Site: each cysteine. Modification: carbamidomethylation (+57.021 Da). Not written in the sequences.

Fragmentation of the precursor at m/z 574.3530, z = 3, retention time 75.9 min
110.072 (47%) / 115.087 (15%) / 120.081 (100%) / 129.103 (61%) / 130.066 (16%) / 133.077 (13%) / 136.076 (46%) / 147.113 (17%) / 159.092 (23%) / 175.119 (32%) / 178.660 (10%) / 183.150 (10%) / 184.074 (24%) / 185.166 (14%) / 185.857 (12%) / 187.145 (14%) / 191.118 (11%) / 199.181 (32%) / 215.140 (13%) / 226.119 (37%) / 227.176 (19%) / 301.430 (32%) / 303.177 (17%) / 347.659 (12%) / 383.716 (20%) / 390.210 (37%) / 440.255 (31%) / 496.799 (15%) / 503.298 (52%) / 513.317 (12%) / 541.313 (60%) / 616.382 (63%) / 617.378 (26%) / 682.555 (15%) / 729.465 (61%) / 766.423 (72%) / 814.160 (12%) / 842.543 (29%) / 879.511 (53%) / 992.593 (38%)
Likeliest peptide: RVEGVPQLLILLSGAR, probability 0.99
Mods: none
Chemical formula: C77H137N23O21
Calculated monoisotopic mass: 1720.0359 Da
Intensity explained: 56%
Bond coverage: 9 of 15
Protein: Uncharacterized protein col6a3 isoform X1 (col6a3, A0AC58GGD6)
Taxon: Danio rerio
Measured neutral mass: 1720.037 Da
Peak identities: y1 175.119 | LL-CO internal 199.181 | PQ internal 226.119 | LL internal 227.176 | y3 303.177 | b7^2+ 383.716 | y4 390.210 | b8^2+ 440.255 | b9^2+ 496.799 | y5 503.298 | a5 513.317 | b5 541.313 | y6 616.382 | y7 729.465 | b7 766.423 | y8 842.543 | b8 879.511 | b9 992.593

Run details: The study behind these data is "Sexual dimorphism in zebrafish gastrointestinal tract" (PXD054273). The sample was taken from Danio rerio. Recorded for this sample: material: gastrointestinal tract. The digest was prepared with trypsin. MS/MS on Q Exactive HF, fragmentation by HCD.